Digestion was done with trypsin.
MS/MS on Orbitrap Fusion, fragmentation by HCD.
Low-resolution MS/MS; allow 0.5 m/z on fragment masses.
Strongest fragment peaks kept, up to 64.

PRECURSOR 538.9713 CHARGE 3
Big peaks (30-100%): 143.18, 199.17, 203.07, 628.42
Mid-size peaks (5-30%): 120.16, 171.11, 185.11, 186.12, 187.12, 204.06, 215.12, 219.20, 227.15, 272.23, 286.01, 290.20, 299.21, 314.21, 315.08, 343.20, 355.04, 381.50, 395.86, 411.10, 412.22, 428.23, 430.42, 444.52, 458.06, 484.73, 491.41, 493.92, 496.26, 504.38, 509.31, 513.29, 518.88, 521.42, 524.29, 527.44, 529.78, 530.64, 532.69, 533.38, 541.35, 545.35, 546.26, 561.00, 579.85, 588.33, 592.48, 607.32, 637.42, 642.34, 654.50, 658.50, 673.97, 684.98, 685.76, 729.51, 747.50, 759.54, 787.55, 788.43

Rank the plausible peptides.
LLNAEITLDKTLSPS (0.99)

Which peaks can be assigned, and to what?
y2 at 203.07; a2 at 199.17; b2 at 227.15; b5 at 541.35; y7 at 747.50; y5 at 504.38; y3 at 290.20

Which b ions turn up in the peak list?
b2 and b5.

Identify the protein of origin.
OsmC family peroxiredoxin (BK022_12740, A0A1S1P070), residues 129 to 143.

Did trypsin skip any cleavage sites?
Uncut after K10; total 1.

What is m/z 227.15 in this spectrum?
m/z 227.15 is labelled b2, which refers to the first 2 residues (LL), charge 1+.